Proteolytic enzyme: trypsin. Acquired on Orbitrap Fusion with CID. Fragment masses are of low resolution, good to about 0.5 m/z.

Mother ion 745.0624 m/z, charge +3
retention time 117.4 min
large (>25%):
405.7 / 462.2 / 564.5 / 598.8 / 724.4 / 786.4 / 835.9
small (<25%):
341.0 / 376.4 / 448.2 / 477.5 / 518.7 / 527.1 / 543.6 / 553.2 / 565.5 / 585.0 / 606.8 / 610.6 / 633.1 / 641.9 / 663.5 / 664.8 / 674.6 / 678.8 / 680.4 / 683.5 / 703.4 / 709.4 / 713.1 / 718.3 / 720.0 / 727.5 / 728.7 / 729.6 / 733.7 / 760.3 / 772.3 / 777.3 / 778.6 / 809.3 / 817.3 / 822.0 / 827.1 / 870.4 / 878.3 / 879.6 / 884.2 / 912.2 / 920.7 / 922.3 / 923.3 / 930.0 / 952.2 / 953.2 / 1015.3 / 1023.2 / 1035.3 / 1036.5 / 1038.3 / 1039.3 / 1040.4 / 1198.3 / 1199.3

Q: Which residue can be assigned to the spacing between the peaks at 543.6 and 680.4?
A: A residue mass of 137.1, that of histidine (H), matches the observed gap of 136.8.

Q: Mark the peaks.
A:
* 376.4 = y1
* 477.5 = y2
* 564.5 = y3
* 663.5 = y4
* 713.1 = y10^2
* 543.6 = b3
* 680.4 = b4
* 341.0 = b4^2
* 462.2 = b6^2
* 518.7 = b7^2
* 598.8 = b8^2
* 678.8 = b9^2
* 786.4 = b11^2
* 720.0 = b10-H2O^2
* 920.7 = b14-H2O^2
* 565.5 = y3 M+1

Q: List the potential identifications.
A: [TMT6plex]-EALHELLC[Carbamidomethyl]C[Carbamidomethyl]TNVSTK[TMT6plex], 0.99